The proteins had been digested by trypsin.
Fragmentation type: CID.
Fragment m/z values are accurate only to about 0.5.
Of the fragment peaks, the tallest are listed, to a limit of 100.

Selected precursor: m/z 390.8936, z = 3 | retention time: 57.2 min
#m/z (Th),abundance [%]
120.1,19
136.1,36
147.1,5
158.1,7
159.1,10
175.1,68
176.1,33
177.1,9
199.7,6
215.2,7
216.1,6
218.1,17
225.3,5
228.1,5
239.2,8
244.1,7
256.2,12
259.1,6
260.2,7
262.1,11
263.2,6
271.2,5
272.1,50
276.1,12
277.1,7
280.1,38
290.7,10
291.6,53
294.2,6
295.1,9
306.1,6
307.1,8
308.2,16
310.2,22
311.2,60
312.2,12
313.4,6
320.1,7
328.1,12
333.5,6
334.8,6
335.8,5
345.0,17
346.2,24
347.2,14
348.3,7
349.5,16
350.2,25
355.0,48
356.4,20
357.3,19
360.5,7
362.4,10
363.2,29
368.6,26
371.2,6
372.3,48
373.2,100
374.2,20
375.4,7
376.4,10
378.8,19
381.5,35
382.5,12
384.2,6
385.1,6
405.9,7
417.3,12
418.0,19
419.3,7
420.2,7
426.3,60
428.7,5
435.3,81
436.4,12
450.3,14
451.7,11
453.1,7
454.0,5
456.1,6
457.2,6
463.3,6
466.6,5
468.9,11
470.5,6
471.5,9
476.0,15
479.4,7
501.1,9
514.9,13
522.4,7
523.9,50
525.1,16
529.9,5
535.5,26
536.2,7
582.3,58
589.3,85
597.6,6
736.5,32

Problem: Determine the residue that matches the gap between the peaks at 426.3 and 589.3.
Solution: Between the peaks lies a gap of 163.0, matching tyrosine (Y), for which the residue mass is 163.1.

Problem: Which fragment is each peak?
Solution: 175.1: y1+, 272.1: y2+, 435.3: y3+, 218.1: y3++, 582.3: y4+, 291.6: y4++, 373.2: y5++, 426.3: b4+, 589.3: b5+, 736.5: b6+, 450.3: b7++, 158.1: y1-NH3+, 120.1: immonium F, 136.1: immonium Y, 436.4: y3+ iso1

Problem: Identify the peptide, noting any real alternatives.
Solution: KAIIYFYPR (99%)

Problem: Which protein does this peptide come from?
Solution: thioredoxin-dependent peroxiredoxin (NWMN_1755, A0A0H3K9A6), residues 30 to 38.

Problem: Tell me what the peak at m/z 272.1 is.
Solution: It is y2+ at m/z 272.1: the last 2 residues (PR), charge 1+.

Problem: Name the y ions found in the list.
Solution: y1, y2, y3, y4 and y5.

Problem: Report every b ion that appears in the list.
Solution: b4, b5, b6 and b7.